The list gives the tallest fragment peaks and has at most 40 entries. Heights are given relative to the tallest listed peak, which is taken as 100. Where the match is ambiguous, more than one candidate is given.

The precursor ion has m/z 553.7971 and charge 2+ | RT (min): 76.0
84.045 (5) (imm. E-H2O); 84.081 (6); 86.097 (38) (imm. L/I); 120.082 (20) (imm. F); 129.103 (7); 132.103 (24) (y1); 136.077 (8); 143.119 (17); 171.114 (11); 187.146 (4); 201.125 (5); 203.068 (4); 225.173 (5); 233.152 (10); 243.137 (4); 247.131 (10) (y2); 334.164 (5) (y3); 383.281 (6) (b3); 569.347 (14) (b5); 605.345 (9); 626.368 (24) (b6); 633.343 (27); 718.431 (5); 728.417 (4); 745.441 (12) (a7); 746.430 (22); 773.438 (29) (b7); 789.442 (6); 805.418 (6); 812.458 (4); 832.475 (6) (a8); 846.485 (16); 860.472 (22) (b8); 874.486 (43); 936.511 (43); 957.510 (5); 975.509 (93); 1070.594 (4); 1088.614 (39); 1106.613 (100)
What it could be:
1. RLLGEGFSDL (prob. 0.99)
Mods: none; Chemical formula: C49H79N13O16; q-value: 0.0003; Protein match: Protocadherin-18 (PCDH18, Q9HCL0); Protein positions: 895-904; Species: Homo sapiens; Observed mass: 1105.580 Da; Order taken from the database: R1-L3, G4-E5

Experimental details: Organism(s): Homo sapiens. No protease digestion was performed before the peptides were measured. Instrument for these spectra: Orbitrap Fusion.